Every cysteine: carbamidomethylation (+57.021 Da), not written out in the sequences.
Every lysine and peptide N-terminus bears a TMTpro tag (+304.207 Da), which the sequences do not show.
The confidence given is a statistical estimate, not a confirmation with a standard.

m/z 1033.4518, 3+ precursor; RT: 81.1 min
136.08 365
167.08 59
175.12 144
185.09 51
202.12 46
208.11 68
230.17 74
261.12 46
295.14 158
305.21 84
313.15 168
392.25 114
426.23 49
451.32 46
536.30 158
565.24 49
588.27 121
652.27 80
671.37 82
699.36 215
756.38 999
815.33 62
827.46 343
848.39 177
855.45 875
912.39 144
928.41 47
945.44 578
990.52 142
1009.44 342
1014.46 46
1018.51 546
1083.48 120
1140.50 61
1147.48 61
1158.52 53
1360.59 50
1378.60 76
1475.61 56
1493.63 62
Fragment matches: 175.12 (y1), 565.24 (y4), 652.27 (y5), 815.33 (y6), 912.39 (y7), 1009.44 (y8), 392.25 (b1), 536.30 (b3), 699.36 (b4), 756.38 (b5), 855.45 (b6), 1018.51 (b7), 588.27 (y5-CH4SO), 848.39 (y7-CH4SO), 945.44 (y8-CH4SO), 671.37 (a4), 827.46 (a6), 990.52 (a7), 167.08 (int(PS-H2O)), 185.09 (int(PS)), 261.12 (int(YP)), 295.14 (int(PSQ-H2O)), 313.15 (int(PSQ)), 426.23 (int(PSQL)), 136.08 (immonium Y), 305.21 (whole tag)
Top hit: SSGYGVYPSQLN[Deamidated]GY[Phospho]GSSPPYSQM[Oxidation]DR (prob. 0.80)

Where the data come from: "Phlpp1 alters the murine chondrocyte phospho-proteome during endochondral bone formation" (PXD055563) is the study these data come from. The sample is from Mus musculus. The enzyme used for digestion was trypsin. Note that the instrument was Orbitrap Fusion Lumos.